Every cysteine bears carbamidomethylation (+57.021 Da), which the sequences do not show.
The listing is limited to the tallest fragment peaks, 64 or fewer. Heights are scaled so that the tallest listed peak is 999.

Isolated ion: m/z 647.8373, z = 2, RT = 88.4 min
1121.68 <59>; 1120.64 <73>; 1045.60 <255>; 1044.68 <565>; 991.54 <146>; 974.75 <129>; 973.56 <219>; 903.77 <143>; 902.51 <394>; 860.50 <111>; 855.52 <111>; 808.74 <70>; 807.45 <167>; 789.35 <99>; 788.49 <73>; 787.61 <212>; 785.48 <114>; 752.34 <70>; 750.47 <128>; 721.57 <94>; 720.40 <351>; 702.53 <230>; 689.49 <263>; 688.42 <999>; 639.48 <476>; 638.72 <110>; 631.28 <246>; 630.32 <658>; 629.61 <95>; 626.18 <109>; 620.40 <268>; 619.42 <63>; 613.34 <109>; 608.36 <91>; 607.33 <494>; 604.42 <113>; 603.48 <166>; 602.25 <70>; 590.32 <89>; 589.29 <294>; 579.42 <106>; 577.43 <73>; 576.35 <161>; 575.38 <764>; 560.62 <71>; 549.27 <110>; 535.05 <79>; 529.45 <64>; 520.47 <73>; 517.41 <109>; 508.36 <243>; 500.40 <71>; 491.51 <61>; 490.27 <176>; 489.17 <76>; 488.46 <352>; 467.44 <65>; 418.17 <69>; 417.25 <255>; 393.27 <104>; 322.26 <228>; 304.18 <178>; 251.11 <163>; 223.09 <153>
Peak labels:
y6: 688.42
y5: 575.38
y10: 1044.68
b6: 607.33
y8: 902.51
y4: 488.46
b7: 720.40
b6-H2O: 589.29
y6 iso1: 689.49
y10 iso1: 1045.60
y3: 417.25
b5: 508.36
b3: 322.26
y9 or b10-H2O: 973.56
y7: 787.61
y2 or b3-H2O: 304.18
b5-H2O: 490.27
b8: 807.45
b2: 251.11
y5 iso1: 576.35
a2: 223.09
b10: 991.54
b9-H2O: 860.50
b4: 393.27
b8-H2O: 789.35
b7 iso1: 721.57
b6 iso1: 608.36
b6-H2O iso1: 590.32
b11: 1120.64
y7 iso1: 788.49
y3 iso1: 418.17
b11 iso1: 1121.68
Top candidate: SYAADVLSAIER (prob. 99%)
PTMs: none
Chemical formula: C56H91N15O20
Theoretical neutral mass: 1293.6565 Da
Share of listed intensity explained: 64%
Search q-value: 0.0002
From protein: Peptidase M14 domain-containing protein (MXAN_5214, Q1D1V7)
Location: 32-43
Precursor neutral mass: 1293.660 Da
Order taken from the database: S1-Y2

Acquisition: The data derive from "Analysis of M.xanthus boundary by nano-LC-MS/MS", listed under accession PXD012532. Source species: Myxococcus xanthus DK 1622. The sample: strain: DK1622; material: colony cells from interaction zone; medium: CTT agar (1.5%); pairing: wild type with wild type (non-boundary); genotype: wild type. Digestion enzyme: trypsin. Which instrument and fragmentation? LTQ Orbitrap Velos and CID. Fragments were measured at unit resolution, so match them within 0.5 m/z.